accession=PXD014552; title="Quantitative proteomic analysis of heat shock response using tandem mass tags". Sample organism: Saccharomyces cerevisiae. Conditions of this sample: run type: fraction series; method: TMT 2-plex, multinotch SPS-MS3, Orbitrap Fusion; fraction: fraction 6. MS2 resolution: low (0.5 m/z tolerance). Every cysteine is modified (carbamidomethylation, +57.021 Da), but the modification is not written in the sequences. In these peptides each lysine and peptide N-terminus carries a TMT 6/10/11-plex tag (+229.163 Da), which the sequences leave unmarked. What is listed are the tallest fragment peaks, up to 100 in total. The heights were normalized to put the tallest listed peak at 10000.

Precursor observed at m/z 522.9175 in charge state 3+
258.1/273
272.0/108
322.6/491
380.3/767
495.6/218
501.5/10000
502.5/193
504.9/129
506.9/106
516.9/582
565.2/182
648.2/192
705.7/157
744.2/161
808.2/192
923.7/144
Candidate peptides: unassigned
Observed mass: 1565.731 Da